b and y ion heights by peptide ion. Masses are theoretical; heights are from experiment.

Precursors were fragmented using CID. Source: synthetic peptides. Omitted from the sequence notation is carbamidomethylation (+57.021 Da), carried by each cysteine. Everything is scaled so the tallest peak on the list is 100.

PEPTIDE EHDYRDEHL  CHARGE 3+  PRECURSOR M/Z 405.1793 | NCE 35
351.154	10	b5^2+
382.136	29	b3
398.203	5	y3
416.701	100	y6^2+
474.215	19	y7^2+
541.718	19	b8^2+
542.744	5	y8^2+

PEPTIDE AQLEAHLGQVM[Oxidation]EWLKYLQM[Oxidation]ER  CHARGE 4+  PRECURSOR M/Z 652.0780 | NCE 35
200.103	2	b2
641.834	1	y9^2+
698.348	2	y16^3+
706.356	1	y10^2+
722.027	6	y17^3+
765.042	15	y18^3+
779.873	3	y11^2+
802.736	100	y19^3+
829.407	1	y12^2+
921.948	3	y14^2+

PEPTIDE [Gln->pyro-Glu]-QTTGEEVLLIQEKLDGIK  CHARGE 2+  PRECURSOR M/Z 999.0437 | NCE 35
317.218	17	y3
371.156	9	b4
432.245	9	y4
500.199	33	b5
545.329	14	y5
578.850	2	y10^2+
629.241	73	b6
635.392	6	y11^2+
673.424	26	y6
684.927	6	y12^2+
726.883	2	b13^2+
728.310	99	b7
749.448	21	y13^2+
783.425	1	b14^2+
802.467	28	y7
813.969	6	y14^2+
840.938	8	b15^2+
841.394	88	b8
842.480	50	y15^2+
869.449	4	b16^2+
893.004	11	y16^2+
925.991	3	b17^2+
930.525	78	y8
943.528	2	y17^2+
954.478	43	b9
1043.609	100	y9
1067.562	13	b10
1156.694	96	y10
1195.620	1	b11
1269.778	86	y11
1324.663	6	b12
1368.846	25	y12
1497.889	10	y13
1565.842	6	b14
1680.869	33	b15
1683.953	2	y15
1737.891	3	b16
1850.975	2	b17

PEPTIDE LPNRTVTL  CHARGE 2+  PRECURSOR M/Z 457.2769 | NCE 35
132.102	8	y1
211.144	7	b2
233.150	34	y2
241.148	5	b4^2+
291.672	44	b5^2+
325.187	11	b3
332.218	2	y3
341.206	8	b6^2+
391.730	100	b7^2+
400.735	72	y7^2+
433.266	7	y4
481.288	2	b4
582.336	5	b5
589.367	2	y5
681.404	47	b6
703.410	11	y6
782.452	44	b7
800.462	11	y7

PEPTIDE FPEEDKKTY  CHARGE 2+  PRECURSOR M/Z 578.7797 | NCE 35
182.081	4	y1
245.128	8	b2
283.129	13	y2
374.171	5	b3
392.198	2	y6^2+
411.224	6	y3
437.719	12	b7^2+
456.719	11	y7^2+
488.243	43	b8^2+
503.214	4	b4
505.245	100	y8^2+
539.319	18	y4
618.241	17	b5
654.346	6	y5
746.336	9	b6
783.388	9	y6
874.430	26	b7
912.431	16	y7
975.478	1	b8
1009.484	4	y8

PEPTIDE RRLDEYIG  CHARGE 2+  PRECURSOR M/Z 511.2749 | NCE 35
189.123	4	y2
271.164	100	b4^2+
313.210	5	b2
335.685	45	b5^2+
352.187	1	y3
417.217	44	b6^2+
426.294	3	b3
473.759	47	b7^2+
481.229	6	y4
541.320	24	b4
670.363	1	b5
833.426	4	b6
865.441	1	y7

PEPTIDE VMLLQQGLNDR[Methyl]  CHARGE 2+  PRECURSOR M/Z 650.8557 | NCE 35
189.135	4	y1
231.116	22	b2
294.659	1	y5^2+
304.162	10	y2
344.200	39	b3
358.688	7	y6^2+
418.204	34	y3
422.717	8	y7^2+
457.284	27	b4
479.259	13	y8^2+
531.289	20	y4
535.801	93	y9^2+
585.343	37	b5
588.310	100	y5
601.322	17	y10^2+
713.401	43	b6
716.369	79	y6
770.423	11	b7
844.427	87	y7
883.507	17	b8
957.511	49	y8
997.550	12	b9
1070.595	28	y9
1112.577	11	b10

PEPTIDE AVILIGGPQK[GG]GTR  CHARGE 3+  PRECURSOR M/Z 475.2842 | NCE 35
171.113	6	b2
284.197	5	b3
333.188	1	y3
397.281	5	b4
400.722	3	y6^2+
429.233	5	y7^2+
457.744	12	y8^2+
510.365	4	b5
514.286	15	y9^2+
567.386	2	b6
570.828	31	y10^2+
627.370	100	y11^2+

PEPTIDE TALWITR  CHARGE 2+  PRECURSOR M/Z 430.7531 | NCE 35
173.092	38	b2
175.119	3	y1
276.167	14	y2
286.176	32	b3
344.711	63	y5^2+
389.251	49	y3
472.255	24	b4
575.330	89	y4
585.340	9	b5
686.387	3	b6
688.414	100	y5
759.451	3	y6

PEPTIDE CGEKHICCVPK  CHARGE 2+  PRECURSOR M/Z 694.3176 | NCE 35
218.059	4	b2
244.166	45	y2
343.234	4	y3
347.102	51	b3
443.189	3	b7^2+
457.223	16	y7^2+
475.197	16	b4
503.265	9	y4
521.270	7	y8^2+
523.204	8	b8^2+
572.738	33	b9^2+
585.792	4	y9^2+
612.256	8	b5
614.302	5	y10^2+
621.265	10	b10^2+
663.295	57	y5
725.340	28	b6
776.379	33	y6
885.371	5	b7
913.438	100	y7
1041.533	12	y8
1045.401	4	b8
1144.470	99	b9
1170.576	3	y9
1241.522	4	b10

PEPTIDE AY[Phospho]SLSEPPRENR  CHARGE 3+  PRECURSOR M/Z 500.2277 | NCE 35
287.656	3	y4^2+
289.162	6	y2
315.074	32	b2
336.183	2	y5^2+
384.709	100	y6^2+
402.106	12	b3
449.230	12	y7^2+
492.746	38	y8^2+
515.190	3	b4
549.289	31	y9^2+
592.805	91	y10^2+
602.222	2	b5
605.761	2	b10^2+
671.358	1	y5
714.319	22	y11^2+
731.265	4	b6
828.318	4	b7

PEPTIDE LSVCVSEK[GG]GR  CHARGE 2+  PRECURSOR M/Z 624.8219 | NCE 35
201.123	2	b2
232.140	12	y2
300.192	2	b3
345.680	1	y5^2+
460.222	9	b4
474.278	20	y3
475.230	24	y7^2+
509.255	2	b8^2+
524.764	74	y8^2+
559.291	11	b5
568.280	30	y9^2+
603.321	23	y4
646.323	2	b6
690.353	100	y5
775.365	3	b7
789.421	43	y6
949.452	39	y7
1017.503	10	b8
1048.520	7	y8
1074.525	4	b9

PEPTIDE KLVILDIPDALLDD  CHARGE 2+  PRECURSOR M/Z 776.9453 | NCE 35
249.072	3	y2
341.255	5	b3
362.156	13	y3
454.339	19	b4
475.240	6	y4
539.829	9	b10^2+
546.277	4	y5
567.423	26	b5
596.371	32	b11^2+
652.913	65	b12^2+
661.304	3	y6
682.450	26	b6
710.427	50	b13^2+
758.357	95	y7
795.534	100	b7
871.441	16	y8
892.587	3	b8
986.468	11	y9
1007.614	8	b9
1078.651	27	b10
1099.552	13	y10
1191.735	55	b11
1212.636	7	y11
1304.819	14	b12
1311.704	2	y12

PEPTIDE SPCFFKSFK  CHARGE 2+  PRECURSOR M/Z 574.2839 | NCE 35
185.092	3	b2
294.181	5	y2
345.123	8	b3
381.213	20	y3
402.226	1	y6^2+
482.241	100	y7^2+
492.191	10	b4
501.231	4	b8^2+
509.308	10	y4
530.768	60	y8^2+
639.260	13	b5
656.377	24	y5
767.354	10	b6
803.445	40	y6
854.387	5	b7
963.476	30	y7
1001.455	16	b8